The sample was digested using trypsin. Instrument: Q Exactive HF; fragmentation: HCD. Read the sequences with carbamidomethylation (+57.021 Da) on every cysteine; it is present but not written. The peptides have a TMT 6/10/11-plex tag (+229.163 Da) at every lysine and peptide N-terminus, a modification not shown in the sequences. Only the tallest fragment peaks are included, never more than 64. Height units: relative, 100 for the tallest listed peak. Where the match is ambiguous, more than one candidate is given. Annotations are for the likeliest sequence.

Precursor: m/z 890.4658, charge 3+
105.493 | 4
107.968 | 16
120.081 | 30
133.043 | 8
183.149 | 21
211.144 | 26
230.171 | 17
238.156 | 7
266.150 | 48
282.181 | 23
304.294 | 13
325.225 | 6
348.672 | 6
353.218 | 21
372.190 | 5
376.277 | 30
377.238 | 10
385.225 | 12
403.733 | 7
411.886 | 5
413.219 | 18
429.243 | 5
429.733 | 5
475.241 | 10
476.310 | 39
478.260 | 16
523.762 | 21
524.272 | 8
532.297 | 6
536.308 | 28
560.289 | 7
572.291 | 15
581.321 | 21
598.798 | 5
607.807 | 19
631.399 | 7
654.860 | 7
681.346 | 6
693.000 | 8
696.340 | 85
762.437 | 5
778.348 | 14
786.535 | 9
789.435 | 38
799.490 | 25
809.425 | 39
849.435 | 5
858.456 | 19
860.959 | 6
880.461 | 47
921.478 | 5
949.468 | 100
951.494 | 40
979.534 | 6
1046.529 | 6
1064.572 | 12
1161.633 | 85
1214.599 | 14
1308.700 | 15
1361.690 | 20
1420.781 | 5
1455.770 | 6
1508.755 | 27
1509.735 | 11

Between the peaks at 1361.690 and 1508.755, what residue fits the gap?
The spacing comes out at 147.065. That corresponds to phenylalanine (F), residue mass 147.068.

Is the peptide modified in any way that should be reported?
None to report.

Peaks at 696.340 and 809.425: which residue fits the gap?
A difference of 113.085 is observed; it matches leucine or isoleucine (L/I), residue mass 113.084.

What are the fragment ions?
376.28: y1 +K; 536.31: y2 +C; 696.34: y3 +C; 348.67: y3^2; 809.43: y4 +I; 880.46: y5 +A; 951.49: y6 +A; 1064.57: y7 +L; 1161.63: y8 +P; 581.32: y8^2; 1308.70: y9 +F; 654.86: y9^2; 1455.77: y10 +F; 860.96: y13^2 +PPA; 377.24: b1 +F; 476.31: b2 +V; 789.44: b5 +PTD; 949.47: b6 +C; 1046.53: b7 +P; 1214.60: b9 +PA; 1361.69: b10 +F; 1508.76: b11 +F; 524.27: y7-NH3^2; 921.48: a6; 183.15: int PL-CO; 211.14: int PL; 266.15: int PPA; 282.18: int PLA; 353.22: int PLAA; 413.22: int PPAF; 560.29: int PPAFF; 120.08: imm(F); 133.04: imm(C(cam)); 230.17: intact tag

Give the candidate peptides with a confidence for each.
FVPTDCPPAFFPLAAICCK
Confidence in the match: 0.99

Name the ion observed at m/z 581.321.
The ion observed at m/z 581.321 is y8^2. It represents the last 8 residues (PLAAICCK), charge 2+.

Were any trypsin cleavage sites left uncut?
It has none.

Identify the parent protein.
LIM domain kinase 2 (Limk2, P53670), residues 567 to 585.

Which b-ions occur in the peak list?
b1, b2, b5, b6, b7, b9, b10 and b11.